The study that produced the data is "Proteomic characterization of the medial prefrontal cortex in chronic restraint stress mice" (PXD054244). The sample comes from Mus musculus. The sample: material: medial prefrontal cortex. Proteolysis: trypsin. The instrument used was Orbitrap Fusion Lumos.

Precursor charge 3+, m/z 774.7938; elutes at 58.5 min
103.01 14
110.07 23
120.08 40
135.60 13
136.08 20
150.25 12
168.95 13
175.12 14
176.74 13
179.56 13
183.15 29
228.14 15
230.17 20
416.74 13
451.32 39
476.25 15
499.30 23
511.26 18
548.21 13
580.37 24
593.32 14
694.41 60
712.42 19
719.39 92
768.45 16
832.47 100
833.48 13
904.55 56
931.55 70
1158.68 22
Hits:
#1 [TMTpro]-IEGDLVLGGLFPINEK[TMTpro]: confident, 99%
Mods: a TMTpro tag on the N-terminus and a TMTpro tag on K16; Matched intensity: 61%; Cleavages seen: 8 of 15; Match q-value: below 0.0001; Protein's organism: Mus musculus
Fragment matches: 832.47 b_5, 719.39 b_4, 931.55 b_6, 694.41 y_3, 904.55 y_5, 120.08 imm. F, 451.32 y_1, 580.37 y_2, 1158.68 b_9, 228.14 internal IN